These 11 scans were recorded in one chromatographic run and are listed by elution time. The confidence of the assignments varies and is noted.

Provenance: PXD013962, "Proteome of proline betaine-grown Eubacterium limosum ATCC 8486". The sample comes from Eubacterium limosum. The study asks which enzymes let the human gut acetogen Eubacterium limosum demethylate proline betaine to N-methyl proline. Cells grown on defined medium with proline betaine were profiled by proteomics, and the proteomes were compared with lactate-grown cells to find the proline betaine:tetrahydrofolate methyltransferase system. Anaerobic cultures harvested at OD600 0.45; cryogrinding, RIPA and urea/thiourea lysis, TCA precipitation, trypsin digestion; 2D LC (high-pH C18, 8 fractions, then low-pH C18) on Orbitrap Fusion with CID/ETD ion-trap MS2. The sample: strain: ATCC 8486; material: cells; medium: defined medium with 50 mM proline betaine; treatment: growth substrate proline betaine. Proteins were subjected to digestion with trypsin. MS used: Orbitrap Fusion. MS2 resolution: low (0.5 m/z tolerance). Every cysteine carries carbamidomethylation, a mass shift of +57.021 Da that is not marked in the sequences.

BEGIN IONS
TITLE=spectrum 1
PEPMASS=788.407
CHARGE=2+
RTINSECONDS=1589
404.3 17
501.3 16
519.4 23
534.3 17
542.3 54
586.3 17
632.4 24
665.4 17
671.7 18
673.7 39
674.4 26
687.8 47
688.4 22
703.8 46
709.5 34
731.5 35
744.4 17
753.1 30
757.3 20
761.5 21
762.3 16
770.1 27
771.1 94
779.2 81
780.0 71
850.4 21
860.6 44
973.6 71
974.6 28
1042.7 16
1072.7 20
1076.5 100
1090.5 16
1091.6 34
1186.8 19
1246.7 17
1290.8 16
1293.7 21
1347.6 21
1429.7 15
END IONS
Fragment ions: 404.3 (y3) | 501.3 (y4-H2O) | 519.4 (y4) | 586.3 (b6-NH3) | 632.4 (y5) | 688.4 (a7) | 709.5 (y12^2) | 731.5 (y6) | 753.1 (y13^2) | 779.2 (parent-H2O^2) | 860.6 (y7) | 973.6 (y8) | 974.6 (y8 M+1) | 1072.7 (y9) | 1186.8 (y10) | 1429.7 (b13)
First choice: ASACNVIEVIDKEK
Estimated confidence: firm, 99%
Modified residues: only the fixed ones
Chemical formula: C66H114N18O24S
Monoisotopic mass: 1574.7974 Da
Matched intensity: 39%
Bonds covered: 11 of 13
Protein: D-alanine--D-alanine ligase (ddl, A0A6N2Z8H5)

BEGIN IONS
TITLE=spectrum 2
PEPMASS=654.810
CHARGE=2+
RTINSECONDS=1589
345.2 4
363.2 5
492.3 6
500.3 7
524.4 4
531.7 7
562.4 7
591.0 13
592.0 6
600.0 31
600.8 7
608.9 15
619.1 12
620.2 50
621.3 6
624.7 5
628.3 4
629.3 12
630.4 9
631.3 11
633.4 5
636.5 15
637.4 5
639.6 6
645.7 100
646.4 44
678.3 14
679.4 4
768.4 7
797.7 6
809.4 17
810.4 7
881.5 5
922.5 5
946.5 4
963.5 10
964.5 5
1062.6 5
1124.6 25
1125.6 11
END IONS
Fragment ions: 345.2 (y3-H2O) | 363.2 (y3) | 492.3 (y4) | 500.3 (b5) | 631.3 (b6) | 645.7 (parent-H2O^2) | 678.3 (y5) | 679.4 (y5 M+1) | 809.4 (y6) | 810.4 (y6 M+1) | 922.5 (y7) | 946.5 (b8) | 1124.6 (y9) | 1125.6 (y9 M+1)
First choice: IASDIMWESEK
Estimated confidence: firm, 99%
Modified residues: none
Chemical formula: C57H89N13O20S
Monoisotopic mass: 1307.6068 Da
Matched intensity: 42%
Bonds covered: 6 of 10

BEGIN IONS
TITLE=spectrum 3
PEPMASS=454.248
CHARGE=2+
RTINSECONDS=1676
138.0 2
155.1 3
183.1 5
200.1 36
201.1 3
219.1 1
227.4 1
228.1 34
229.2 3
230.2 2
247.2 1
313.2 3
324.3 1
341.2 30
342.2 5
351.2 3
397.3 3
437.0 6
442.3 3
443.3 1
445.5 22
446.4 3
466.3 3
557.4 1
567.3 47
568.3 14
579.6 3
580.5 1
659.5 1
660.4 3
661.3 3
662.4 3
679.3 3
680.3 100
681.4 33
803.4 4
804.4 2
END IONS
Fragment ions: 200.1 (a2) | 228.1 (b2) | 313.2 (a3) | 341.2 (b3) | 351.2 (y3) | 397.3 (y7^2) | 442.3 (b4) | 445.5 (parent-H2O^2) | 466.3 (y4) | 557.4 (b5) | 567.3 (y5) | 568.3 (y5 M+1) | 662.4 (y6-H2O) | 680.3 (y6) | 681.4 (y6 M+1)
First choice: NLITDFGK
Estimated confidence: firm, 99%
Modified residues: none
Chemical formula: C41H66N10O13
Monoisotopic mass: 906.4811 Da
Matched intensity: 86%
Bonds covered: 5 of 7

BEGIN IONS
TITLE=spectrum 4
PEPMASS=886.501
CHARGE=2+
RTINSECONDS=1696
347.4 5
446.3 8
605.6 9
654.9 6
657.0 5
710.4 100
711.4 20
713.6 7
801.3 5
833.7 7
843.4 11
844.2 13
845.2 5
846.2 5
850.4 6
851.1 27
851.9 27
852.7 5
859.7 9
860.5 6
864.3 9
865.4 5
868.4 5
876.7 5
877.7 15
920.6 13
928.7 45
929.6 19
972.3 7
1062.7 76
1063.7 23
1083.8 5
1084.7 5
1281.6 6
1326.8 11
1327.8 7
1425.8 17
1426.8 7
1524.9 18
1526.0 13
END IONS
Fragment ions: 347.4 (y3) | 446.3 (y4) | 605.6 (b11-H2O^2) | 710.4 (b6) | 711.4 (b6 M+1) | 713.6 (b13^2) | 877.7 (parent-H2O^2) | 920.6 (b8) | 1062.7 (y10) | 1063.7 (y10 M+1) | 1083.8 (b9) | 1326.8 (b12) | 1327.8 (b12 M+1) | 1425.8 (b13) | 1426.8 (b13 M+1) | 1524.9 (b14) | 1526.0 (b14 M+1)
First choice: REVLPDPIYGSVVVTK
Estimated confidence: good, 90%
Modified residues: none
Chemical formula: C81H134N20O24
Monoisotopic mass: 1770.9880 Da
Matched intensity: 59%
Bonds covered: 6 of 15
Protein: Small ribosomal subunit protein uS7 (rpsG, A0AAC9QSQ9)

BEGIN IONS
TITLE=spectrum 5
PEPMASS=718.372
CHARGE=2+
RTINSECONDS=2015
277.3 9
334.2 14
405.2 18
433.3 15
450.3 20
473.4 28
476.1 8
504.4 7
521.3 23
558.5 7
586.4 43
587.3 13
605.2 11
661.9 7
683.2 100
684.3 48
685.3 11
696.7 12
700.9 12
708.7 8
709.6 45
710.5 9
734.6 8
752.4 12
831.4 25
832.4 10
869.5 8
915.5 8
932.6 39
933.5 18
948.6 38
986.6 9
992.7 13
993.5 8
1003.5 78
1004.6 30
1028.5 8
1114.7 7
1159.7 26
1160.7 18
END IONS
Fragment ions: 277.3 (b2) | 334.2 (b3) | 405.2 (a4) | 433.3 (b4) | 450.3 (y3) | 504.4 (b5) | 521.3 (y4) | 605.2 (b6) | 661.9 (y11^2) | 709.6 (parent-H2O^2) | 752.4 (b7) | 831.4 (y6) | 832.4 (y6 M+1) | 932.6 (y7) | 933.5 (y7 M+1) | 986.6 (b9) | 1003.5 (y8) | 1004.6 (y8 M+1) | 1114.7 (b10) | 1159.7 (y10) | 1160.7 (y10 M+1)
First choice: IYGVATFYAQFR
Estimated confidence: firm, 99%
Modified residues: none
Chemical formula: C70H98N16O17
Monoisotopic mass: 1434.7296 Da
Matched intensity: 53%
Bonds covered: 10 of 11

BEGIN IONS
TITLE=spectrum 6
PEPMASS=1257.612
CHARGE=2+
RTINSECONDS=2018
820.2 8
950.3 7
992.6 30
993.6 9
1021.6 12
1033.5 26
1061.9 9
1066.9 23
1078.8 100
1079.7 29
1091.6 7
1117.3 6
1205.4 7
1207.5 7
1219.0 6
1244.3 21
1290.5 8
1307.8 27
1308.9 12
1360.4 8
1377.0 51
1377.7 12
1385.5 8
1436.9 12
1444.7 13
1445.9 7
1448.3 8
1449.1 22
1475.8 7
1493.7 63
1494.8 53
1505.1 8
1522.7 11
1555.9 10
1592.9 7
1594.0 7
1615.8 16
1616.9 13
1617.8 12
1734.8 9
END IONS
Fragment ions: 992.6 (y10) | 993.6 (y10 M+1) | 1021.6 (b9) | 1207.5 (b11) | 1307.8 (y13) | 1308.9 (y13 M+1) | 1475.8 (y15-H2O) | 1493.7 (y15) | 1494.8 (y15 M+1) | 1522.7 (b14) | 1592.9 (y16) | 1594.0 (y16 M+1)
First choice: YSLQDSDLVSVDTVTATVGSETAR
Estimated confidence: good, 90%
Modified residues: none
Chemical formula: C105H172N28O43
Monoisotopic mass: 2513.2133 Da
Matched intensity: 34%
Bonds covered: 4 of 23
Protein: Protein-export membrane protein SecF (secF, A0AAC9W2F0)

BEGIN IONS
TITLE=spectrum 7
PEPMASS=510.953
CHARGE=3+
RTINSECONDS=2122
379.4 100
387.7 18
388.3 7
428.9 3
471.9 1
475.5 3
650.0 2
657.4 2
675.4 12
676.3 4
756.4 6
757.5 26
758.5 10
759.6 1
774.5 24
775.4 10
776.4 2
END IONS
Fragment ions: 379.4 (y7^2) | 387.7 (b7^2) | 428.9 (y8^2) | 675.4 (b6) | 676.3 (b6 M+1) | 756.4 (b7-H2O) | 757.5 (y7) | 758.5 (y7 M+1) | 774.5 (b7) | 775.4 (b7 M+1)
First choice: TMLDTLVPAVETLK
Estimated confidence: tentative, 60%
Next best: none of these [tentative, 40%]

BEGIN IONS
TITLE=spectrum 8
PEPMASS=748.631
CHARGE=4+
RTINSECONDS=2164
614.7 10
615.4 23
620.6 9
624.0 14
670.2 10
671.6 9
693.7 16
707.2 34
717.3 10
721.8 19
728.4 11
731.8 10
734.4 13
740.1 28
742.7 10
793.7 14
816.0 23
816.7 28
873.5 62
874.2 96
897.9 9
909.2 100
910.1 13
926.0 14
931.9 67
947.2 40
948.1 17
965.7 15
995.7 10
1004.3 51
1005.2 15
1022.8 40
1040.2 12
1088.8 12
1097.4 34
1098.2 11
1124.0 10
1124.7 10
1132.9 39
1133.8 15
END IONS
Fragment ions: 615.4 (b6) | 707.2 (y12^2) | 728.4 (b7) | 742.7 (y13^2) | 816.0 (y14^2) | 873.5 (y15^2) | 931.9 (y25^3) | 947.2 (y16^2 or b18^2) | 1004.3 (y17^2) | 1097.4 (y19^2) | 1132.9 (y20^2)
First choice: AQTANEIADANFDFAAEIEESLKPIRK
Estimated confidence: firm, 99%
Modified residues: none
Chemical formula: C131H207N35O45
Monoisotopic mass: 2990.4985 Da
Matched intensity: 40%
Bonds covered: 9 of 26
Protein: 4-hydroxy-3-methylbut-2-enyl diphosphate reductase (ispH, A0AAC9W4U9)

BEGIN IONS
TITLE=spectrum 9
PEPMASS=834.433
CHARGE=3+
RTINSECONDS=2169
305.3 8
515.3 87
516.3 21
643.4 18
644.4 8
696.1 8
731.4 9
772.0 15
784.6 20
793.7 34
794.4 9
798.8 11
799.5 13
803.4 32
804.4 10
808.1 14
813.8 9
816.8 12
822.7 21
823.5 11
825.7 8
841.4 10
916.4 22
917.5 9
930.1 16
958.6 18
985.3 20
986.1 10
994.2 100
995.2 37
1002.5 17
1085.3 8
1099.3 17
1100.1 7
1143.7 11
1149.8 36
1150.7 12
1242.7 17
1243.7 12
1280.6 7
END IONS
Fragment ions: 305.3 (y3) | 515.3 (y5) | 516.3 (y5 M+1) | 643.4 (y7) | 644.4 (y7 M+1) | 784.6 (y17-H2O^2 or b18-H2O^2) | 793.7 (y17^2 or b18^2) | 803.4 (y8) | 804.4 (y8 M+1) | 916.4 (y9 or b10) | 930.1 (b20^2) | 958.6 (b21^2) | 985.3 (b22-H2O^2) | 994.2 (b22^2) | 1002.5 (a12) | 1085.3 (y23-H2O^2) | 1099.3 (b24^2) | 1143.7 (b13) | 1149.8 (b25^2) | 1242.7 (b14) | 1243.7 (b14 M+1)
First choice: GLGSSAACIVGGLVGANTLCGAPLTGK
Estimated confidence: good, 90%
Modified residues: only the fixed ones
Chemical formula: C105H181N31O35S2
Monoisotopic mass: 2500.2778 Da
Matched intensity: 70%
Bonds covered: 8 of 26
Protein: Homoserine kinase (thrB, A0AAC9W3D2)

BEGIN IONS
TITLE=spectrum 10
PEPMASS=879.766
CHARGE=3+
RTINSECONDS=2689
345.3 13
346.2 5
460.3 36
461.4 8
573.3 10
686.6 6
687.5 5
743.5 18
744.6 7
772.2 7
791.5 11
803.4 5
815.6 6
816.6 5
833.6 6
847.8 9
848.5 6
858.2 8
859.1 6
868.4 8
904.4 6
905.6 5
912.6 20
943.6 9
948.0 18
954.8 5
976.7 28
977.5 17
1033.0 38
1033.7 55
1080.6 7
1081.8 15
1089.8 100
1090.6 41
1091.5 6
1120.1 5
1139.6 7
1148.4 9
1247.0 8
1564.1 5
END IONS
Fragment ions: 345.3 (y3) | 460.3 (y4) | 461.4 (y4 M+1) | 573.3 (y5) | 686.6 (y6) | 743.5 (y7) | 744.6 (y7 M+1) | 791.5 (b16^2) | 803.4 (b9) | 847.8 (b17^2) | 904.4 (b10) | 912.6 (b18^2) | 943.6 (y9) | 948.0 (b19^2) | 976.7 (b20^2) | 1033.0 (b21^2) | 1080.6 (b22-H2O^2) | 1089.8 (b22^2) | 1148.4 (y22^2)
First choice: DAGVGFNAATGEFVNMIEAGIIDPTK
Estimated confidence: good, 90%
Modified residues: none
Chemical formula: C116H181N29O39S
Monoisotopic mass: 2636.2792 Da
Matched intensity: 61%
Bonds covered: 11 of 25

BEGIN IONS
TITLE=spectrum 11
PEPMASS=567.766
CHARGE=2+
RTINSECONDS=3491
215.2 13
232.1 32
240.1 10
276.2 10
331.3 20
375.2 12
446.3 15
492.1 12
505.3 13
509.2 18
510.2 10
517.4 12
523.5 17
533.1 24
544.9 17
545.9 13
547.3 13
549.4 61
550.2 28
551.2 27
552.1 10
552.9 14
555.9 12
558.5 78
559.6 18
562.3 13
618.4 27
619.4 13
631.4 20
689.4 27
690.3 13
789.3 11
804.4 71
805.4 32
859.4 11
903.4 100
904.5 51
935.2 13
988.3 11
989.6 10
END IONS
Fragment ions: 232.1 (b2) | 276.2 (y2) | 331.3 (b3) | 375.2 (y3) | 446.3 (b4) | 517.4 (b5) | 558.5 (parent-H2O^2) | 618.4 (y5) | 619.4 (y5 M+1) | 689.4 (y6) | 690.3 (y6 M+1) | 804.4 (y7) | 805.4 (y7 M+1) | 859.4 (b8) | 903.4 (y8) | 904.5 (y8 M+1) | 988.3 (b9)
First choice: ACVDAGWVEK
Estimated confidence: firm, 99%
Modified residues: only the fixed ones
Chemical formula: C49H75N13O16S
Monoisotopic mass: 1133.5175 Da
Matched intensity: 57%
Bonds covered: 7 of 9
Protein: Electron transfer flavoprotein subunit alpha (B2M23_01170, A0A0U3GD27)